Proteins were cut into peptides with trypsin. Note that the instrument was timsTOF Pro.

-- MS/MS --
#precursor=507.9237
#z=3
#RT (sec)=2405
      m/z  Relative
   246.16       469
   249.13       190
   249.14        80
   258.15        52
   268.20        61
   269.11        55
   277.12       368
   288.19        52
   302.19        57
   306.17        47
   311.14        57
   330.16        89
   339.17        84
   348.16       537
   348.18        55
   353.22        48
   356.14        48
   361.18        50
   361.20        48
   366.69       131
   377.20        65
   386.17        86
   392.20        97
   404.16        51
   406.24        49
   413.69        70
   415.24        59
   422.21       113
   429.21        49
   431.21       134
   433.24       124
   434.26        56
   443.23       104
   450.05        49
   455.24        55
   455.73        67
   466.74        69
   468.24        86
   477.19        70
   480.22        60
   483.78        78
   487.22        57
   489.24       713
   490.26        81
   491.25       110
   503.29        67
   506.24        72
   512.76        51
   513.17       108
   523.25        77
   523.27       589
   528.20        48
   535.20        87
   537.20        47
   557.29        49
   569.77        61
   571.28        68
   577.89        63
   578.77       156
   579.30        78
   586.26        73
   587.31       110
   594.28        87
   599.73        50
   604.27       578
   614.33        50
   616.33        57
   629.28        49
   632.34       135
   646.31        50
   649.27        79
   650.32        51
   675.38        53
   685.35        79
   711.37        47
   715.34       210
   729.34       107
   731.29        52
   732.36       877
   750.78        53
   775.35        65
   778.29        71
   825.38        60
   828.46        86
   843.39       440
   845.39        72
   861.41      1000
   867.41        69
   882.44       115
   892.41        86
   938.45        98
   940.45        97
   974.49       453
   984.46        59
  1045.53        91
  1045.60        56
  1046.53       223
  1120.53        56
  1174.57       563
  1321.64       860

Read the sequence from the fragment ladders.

The precursor at m/z 507.9237, charge 3+, has a neutral mass of 1520.749 Da.

y series (read from the C-terminus; start 19.018, water plus a proton):
y? 361.18: +342.16 = a gap consistent with R + W
y? 489.24: +128.06 = Q
y? 604.27: +115.03 = D
y? 732.36: +128.09 = K
y? 861.41: +129.05 = E
y? 974.49: +113.08 = L/I
y? 1045.53: +71.04 = A
y? 1174.57: +129.04 = E
y? 1321.64: +147.07 = F
From the final y ion to the whole peptide (MH+): 200.12 = a gap consistent with L/I + S, or T + V

Sequence with mass gaps: <200.12>FEALEKDQ<342.16>. Any L could be I.

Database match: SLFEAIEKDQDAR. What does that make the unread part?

SL weighs 200.116, for the gap of 200.12.
DAR weighs 342.165, for the gap of 342.16.
Its calculated mass is 1520.747 Da, and the precursor gives 1520.749.

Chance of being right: 99%
Peak assignments: {"258.15": "int(EK)", "277.12": "int(FE)", "361.18": "y(3)+", "366.69": "y(6)++", "392.20": "y(10)+++", "487.22": "int(KDQD)", "489.24": "y(4)+", "523.27": "y(9)++", "578.77": "y(10)-H2O++", "586.26": "y(5)-H2O+", "604.27": "y(5)+", "715.34": "y(6)-NH3+", "732.36": "y(6)+", "843.39": "y(7)-H2O+", "861.41": "y(7)+", "974.49": "y(8)+", "1045.53": "y(9)+", "1174.57": "y(10)+", "1321.64": "y(11)+"}